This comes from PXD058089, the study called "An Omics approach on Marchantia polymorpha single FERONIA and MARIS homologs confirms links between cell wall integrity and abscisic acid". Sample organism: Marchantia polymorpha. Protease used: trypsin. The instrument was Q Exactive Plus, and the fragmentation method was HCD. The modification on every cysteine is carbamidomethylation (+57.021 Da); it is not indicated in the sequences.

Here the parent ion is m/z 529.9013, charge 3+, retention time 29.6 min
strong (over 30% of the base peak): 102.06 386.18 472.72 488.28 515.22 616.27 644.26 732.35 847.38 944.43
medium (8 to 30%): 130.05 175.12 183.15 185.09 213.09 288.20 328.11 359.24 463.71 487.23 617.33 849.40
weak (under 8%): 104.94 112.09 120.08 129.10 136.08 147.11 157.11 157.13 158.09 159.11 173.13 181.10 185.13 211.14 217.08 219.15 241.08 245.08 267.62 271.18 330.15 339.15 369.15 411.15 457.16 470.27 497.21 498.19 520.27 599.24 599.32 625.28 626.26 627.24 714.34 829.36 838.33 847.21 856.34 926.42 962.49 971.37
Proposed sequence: RGGDEEPDDEEALR [0.99]
Mods: none
Chemical formula: C62H98N20O29
Calculated monoisotopic mass: 1586.6809 Da
Error: +0.8 ppm
Matched intensity: 86%
Bonds covered: 10 of 13
Precursor neutral mass: 1586.682 Da
Assignments:
175.12,y_1
288.20,y_2
359.24,y_3
488.28,y_4
732.35,y_6
847.38,y_7
944.43,y_8
472.72,y_8++
386.18,b_4
515.22,b_5
644.26,b_6
856.34,b_8
971.37,b_9
157.11,y_1-H2O
158.09,y_1-NH3
271.18,y_2-NH3
470.27,y_4-H2O
714.34,y_6-H2O
829.36,y_7-H2O
926.42,y_8-H2O
463.71,y_8-H2O++
369.15,b_4-NH3
497.21,b_5-H2O
498.19,b_5-NH3
626.26,b_6-H2O
627.24,b_6-NH3
838.33,b_8-H2O
487.23,a_5
616.27,a_6
157.13,int. AL-CO
185.09,int. PD-CO
185.13,int. AL
213.09,int. PD
217.08,int. DE-CO
245.08,int. DE
328.11,int. PDD
457.16,int. EPDD
102.06,imm E
112.09,imm R-NH3